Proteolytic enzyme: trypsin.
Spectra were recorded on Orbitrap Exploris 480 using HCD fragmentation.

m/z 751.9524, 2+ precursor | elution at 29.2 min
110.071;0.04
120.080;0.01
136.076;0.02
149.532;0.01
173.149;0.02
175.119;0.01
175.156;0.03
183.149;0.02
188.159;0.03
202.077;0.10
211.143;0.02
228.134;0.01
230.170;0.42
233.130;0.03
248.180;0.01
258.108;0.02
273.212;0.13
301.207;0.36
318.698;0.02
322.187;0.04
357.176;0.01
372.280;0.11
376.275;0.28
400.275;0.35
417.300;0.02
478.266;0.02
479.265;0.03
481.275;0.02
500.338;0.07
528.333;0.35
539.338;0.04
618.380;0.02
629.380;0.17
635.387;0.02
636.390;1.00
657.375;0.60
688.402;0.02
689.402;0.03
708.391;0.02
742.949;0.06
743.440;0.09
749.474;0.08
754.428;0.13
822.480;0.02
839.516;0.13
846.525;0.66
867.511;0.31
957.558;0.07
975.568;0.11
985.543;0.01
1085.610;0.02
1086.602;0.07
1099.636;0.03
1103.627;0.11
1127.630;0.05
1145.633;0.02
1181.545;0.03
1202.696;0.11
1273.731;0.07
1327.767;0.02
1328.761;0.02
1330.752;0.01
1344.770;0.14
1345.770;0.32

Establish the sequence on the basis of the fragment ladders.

For the precursor at m/z 751.9524 in charge state 2+, the neutral mass is 1501.890 Da.

y series from the C-terminal end, starting value H2O + H+ (19.018):
y1 376.275: +357.257 = K(+229.16)
y2 539.338: +163.063 = Y
y3 636.390: +97.052 = P
y4 749.474: +113.084 = L/I
y5 846.525: +97.051 = P
y6 975.568: +129.043 = E
y7 1103.627: +128.059 = Q
y8 1202.696: +99.069 = V
Gap from the last y ion to MH+: 300.20 = A with the terminal +229.16

b series, N-terminal residue first, counted from a proton (1.007):
b1 301.207: +300.200 = A with the terminal +229.16
b2 400.275: +99.068 = V
b3 528.333: +128.058 = Q
b4 657.375: +129.042 = E
b5 754.428: +97.053 = P
b6 867.511: +113.083 = L/I
b8 1127.630: +260.119 = possibly L/I + M(+15.99), or P + Y (order not shown)
From: last b ion; to: whole peptide (MH+ - H2O); difference: 357.26 = K(+229.16)

Matched peptide: (tmt)-AVQEPLPYK(tmt). Calculated mass: 1501.891 Da. These steps cannot tell L from I.

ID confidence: 99%
Assigned peaks:
mz,ion
136.076,imm Y
183.149,int(PL-CO)
211.143,int(PL)
228.134,int(VQ)
230.170,whole tag
258.108,int(QE)
273.212,a1
301.207,b1
357.176,int(VQE)
372.280,a2
376.275,y1
400.275,b2
500.338,a3
528.333,b3
539.338,y2
618.380,y3-H2O
629.380,a4
636.390,y3
657.375,b4
742.949,p-H2O(2+)
743.440,p-NH3(2+)
749.474,y4
754.428,b5
839.516,a6
846.525,y5
867.511,b6
957.558,y6-H2O
975.568,y6
1085.610,y7-H2O
1086.602,y7-NH3
1099.636,a8
1103.627,y7
1127.630,b8
1202.696,y8